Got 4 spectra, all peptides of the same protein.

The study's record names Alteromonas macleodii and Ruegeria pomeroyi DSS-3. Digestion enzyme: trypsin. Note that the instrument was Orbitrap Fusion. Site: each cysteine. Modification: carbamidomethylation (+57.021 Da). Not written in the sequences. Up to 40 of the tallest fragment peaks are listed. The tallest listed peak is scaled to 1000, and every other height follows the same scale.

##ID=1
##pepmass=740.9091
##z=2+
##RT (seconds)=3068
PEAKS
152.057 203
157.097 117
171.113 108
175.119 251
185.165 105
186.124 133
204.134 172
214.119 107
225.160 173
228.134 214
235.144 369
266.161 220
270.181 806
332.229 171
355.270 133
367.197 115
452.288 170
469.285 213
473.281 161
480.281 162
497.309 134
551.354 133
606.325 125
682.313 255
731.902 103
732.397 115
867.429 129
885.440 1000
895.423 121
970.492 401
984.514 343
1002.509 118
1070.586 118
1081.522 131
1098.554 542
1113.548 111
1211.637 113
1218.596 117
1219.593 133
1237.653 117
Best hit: VGLLNVGTEEHKGK (0.99)
Interpreted peaks:
157.097  b2
171.113  int GL
186.124  y2-H2O
204.134  y2
214.119  int NV
228.134  int LN
266.161  int HK
270.181  b3
332.229  y3
469.285  y4
480.281  b5-NH3
497.309  b5
606.325  y11^2
731.902  p-H2O^2
732.397  p-NH3^2
867.429  y8-H2O
885.440  y8
984.514  y9
1081.522  y10-NH3
1098.554  y10
1211.637  y11

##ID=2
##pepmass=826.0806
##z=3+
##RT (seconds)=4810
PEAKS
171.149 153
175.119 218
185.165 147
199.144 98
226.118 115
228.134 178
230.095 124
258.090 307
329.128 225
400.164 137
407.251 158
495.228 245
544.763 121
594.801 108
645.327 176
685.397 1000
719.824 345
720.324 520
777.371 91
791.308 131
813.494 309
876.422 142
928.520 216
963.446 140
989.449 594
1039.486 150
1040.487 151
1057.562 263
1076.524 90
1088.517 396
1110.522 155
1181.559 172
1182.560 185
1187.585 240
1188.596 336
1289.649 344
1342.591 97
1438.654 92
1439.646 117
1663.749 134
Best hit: VVFRDCPDVVTMEDKPSQVVR (0.99)
Interpreted peaks:
171.149  a2
175.119  y1
199.144  b2
228.134  int QV
230.095  int CP-CO
258.090  int CP
407.251  y7^2
495.228  b8^2
544.763  b9^2
594.801  y10^2
645.327  y11^2
685.397  y6
777.371  b6
813.494  y7
928.520  y8
989.449  b8
1057.562  y9
1088.517  b9
1187.585  b10
1188.596  y10
1289.649  y11
1663.749  b14

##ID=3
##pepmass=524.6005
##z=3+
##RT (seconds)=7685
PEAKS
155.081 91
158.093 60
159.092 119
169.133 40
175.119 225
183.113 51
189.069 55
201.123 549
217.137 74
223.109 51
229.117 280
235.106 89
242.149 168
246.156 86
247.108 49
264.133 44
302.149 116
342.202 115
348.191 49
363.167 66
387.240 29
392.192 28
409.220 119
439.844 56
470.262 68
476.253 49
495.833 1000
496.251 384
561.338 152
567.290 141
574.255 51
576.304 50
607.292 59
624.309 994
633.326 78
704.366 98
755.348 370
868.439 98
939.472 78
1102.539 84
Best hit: DLLQYALMGASYAR (0.99)
Interpreted peaks:
158.093  y1-NH3
175.119  y1
189.069  int MG
201.123  a2
229.117  b2
235.106  int YA
242.149  int LQ
246.156  y2
342.202  b3
348.191  int YAL
363.167  int QYA
392.192  y3-NH3
409.220  y3
470.262  b4
476.253  int LQYA
496.251  y4
567.290  y5
607.292  y6-NH3
624.309  y6
633.326  b5
704.366  b6
755.348  y7
868.439  y8
939.472  y9
1102.539  y10

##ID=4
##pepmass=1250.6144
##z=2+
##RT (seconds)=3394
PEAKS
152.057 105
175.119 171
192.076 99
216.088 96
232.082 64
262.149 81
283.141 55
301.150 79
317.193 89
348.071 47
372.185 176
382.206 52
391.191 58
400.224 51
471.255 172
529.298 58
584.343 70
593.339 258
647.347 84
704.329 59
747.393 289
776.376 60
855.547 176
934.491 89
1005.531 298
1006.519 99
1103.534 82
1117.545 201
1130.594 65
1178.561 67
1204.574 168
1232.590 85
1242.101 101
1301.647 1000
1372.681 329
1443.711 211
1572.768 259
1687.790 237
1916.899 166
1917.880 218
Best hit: VASAAALTQDEAAPTGAQAEKQESR (0.99)
Interpreted peaks:
175.119  y1
262.149  y2
301.150  int ASAA
382.206  b5-H2O
391.191  y3
400.224  b5
471.255  b6
584.343  b7
647.347  y5
776.376  y6
1103.534  y10
1204.574  y11
1242.101  p-NH3^2
1301.647  y12
1372.681  y13
1443.711  y14
1572.768  y15
1687.790  y16
1916.899  y18

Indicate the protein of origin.
Phosphate acyltransferase (plsX, Q5LQJ6, Ruegeria pomeroyi).

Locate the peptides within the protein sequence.
VVFRDCPDVVTMEDKPSQVVR (70-90), DLLQYALMGASYAR (168-181), VGLLNVGTEEHKGK (191-204), VASAAALTQDEAAPTGAQAEKQESR (347-371).

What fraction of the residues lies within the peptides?
20% of the protein: 74 of 371 residues.